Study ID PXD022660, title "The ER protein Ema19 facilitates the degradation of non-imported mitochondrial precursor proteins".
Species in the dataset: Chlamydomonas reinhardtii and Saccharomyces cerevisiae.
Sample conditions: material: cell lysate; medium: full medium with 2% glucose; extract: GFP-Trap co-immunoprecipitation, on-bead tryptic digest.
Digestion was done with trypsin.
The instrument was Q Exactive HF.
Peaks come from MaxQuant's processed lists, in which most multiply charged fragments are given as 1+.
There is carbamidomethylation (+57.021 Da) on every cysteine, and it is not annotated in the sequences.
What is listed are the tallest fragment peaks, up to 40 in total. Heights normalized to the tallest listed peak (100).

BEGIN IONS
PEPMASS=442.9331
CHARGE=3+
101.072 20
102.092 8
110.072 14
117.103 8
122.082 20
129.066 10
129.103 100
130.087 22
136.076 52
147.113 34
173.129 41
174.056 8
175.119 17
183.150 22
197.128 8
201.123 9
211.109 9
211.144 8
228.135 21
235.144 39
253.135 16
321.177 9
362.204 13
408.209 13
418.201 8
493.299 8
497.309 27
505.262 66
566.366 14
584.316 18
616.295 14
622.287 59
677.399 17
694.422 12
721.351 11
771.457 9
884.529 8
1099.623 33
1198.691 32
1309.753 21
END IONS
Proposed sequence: KVNTLVRPNGTK, 99%
PTMs: none
Precursor error: -0.3 ppm
Share of listed intensity explained: 29%
Backbone bonds with an ion: 6 of 11
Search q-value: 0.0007
Protein: Large ribosomal subunit protein uL23 (RPL25, P04456)
Species: Saccharomyces cerevisiae
Observed mass: 1325.777 Da
Fragment matches:
| m/z | ion |
|---|---|
| 147.113 | y1 +K |
| 771.457 | y7 |
| 884.529 | y8 +L |
| 493.299 | y9²⁺ +T |
| 1099.623 | y10 +N |
| 1198.691 | y11 +V |
| 129.103 | y1-H2O |
| 130.087 | y1-NH3 |
| 211.144 | b2-NH3 |